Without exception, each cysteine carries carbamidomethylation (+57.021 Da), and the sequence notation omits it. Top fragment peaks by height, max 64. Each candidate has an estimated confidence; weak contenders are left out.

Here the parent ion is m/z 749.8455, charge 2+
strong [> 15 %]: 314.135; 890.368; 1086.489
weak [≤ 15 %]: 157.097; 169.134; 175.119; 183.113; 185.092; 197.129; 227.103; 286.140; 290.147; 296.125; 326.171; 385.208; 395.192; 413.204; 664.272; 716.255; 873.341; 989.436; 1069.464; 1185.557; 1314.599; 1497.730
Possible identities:
  SPEVPVPEMNEDR - 0.99
Modified residues: none
Precursor error: -0.3 ppm
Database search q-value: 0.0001
From protein: La protein homolog (LOC113506909, A0A7E5WXI8)
Taxon: Trichoplusia ni
Precursor neutral mass: 1497.676 Da
Order not shown by the fragments: S1-P2, P7-E8, M9-E11
Ions assigned:
mz,ion
175.12,y1
290.15,y2
664.27,y5
890.37,y7
989.44,y8
1086.49,y9
1185.56,y10
1314.60,y11
185.09,b2
314.14,b3
413.20,b4
873.34,y7-17
1069.46,y9-17
296.13,b3-18
395.19,b4-18
157.10,a2
286.14,a3
385.21,a4
169.13,internal VP-28
197.13,internal VP
227.10,internal PE
326.17,internal PEV
716.26,internal PEMNED

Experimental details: Species in the dataset: Spodoptera frugiperda and Trichoplusia ni. Recorded for this sample: strain: High Five; material: cells; extract: tryptic peptides, high pH reversed-phase prefractionated; method: MaxQuant Andromeda peak list, HCD FTMS. Proteolysis was carried out with trypsin. Where isotope peaks gave a fragment's charge, it was converted to its singly charged m/z.